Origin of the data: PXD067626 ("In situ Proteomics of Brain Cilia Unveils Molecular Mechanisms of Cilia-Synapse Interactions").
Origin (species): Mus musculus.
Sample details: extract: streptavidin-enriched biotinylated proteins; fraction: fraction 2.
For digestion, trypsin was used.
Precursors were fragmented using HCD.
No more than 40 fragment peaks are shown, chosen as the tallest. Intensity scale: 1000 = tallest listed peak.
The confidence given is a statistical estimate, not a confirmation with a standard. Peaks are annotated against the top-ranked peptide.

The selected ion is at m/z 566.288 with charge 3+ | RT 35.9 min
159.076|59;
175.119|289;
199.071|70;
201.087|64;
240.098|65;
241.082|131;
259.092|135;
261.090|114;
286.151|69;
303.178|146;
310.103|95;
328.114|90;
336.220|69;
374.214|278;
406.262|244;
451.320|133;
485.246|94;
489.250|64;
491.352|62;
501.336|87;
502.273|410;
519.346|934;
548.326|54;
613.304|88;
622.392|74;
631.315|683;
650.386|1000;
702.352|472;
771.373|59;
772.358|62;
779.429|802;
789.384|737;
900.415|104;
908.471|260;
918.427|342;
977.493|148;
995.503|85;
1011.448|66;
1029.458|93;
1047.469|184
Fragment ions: y1 = 175.12 | y2 = 303.18 | y3 = 374.21 | y4 = 502.27 | y5 = 631.32 | y6 = 702.35 | y7 = 789.38 | y8 = 918.43 | y9 = 1047.47 | b1 = 406.26 | b2 = 519.35 | b3 = 650.39 | b4 = 779.43 | b5 = 908.47 | b6 = 995.50 | y2-NH3 = 286.15 | y4-NH3 = 485.25 | y5-H2O = 613.30 | y7-H2O = 771.37 | y7-NH3 = 772.36 | y8-H2O = 900.42 | y9-H2O = 1029.46 | b2-H2O = 501.34 | b6-H2O = 977.49 | a2 = 491.35 | a3 = 622.39 | int(SA) = 159.08 | int(AE) = 201.09 | int(EE-H2O) = 241.08 | int(EE) = 259.09 | int(ME) = 261.09
Match: (tmtpro)-TLMEESAEQAQR
How sure: very strong
Molecular formula: C63[13C]7H118N18[15N]2O26S; Explained intensity: 92%; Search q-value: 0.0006; Measured neutral mass: 1695.842 Da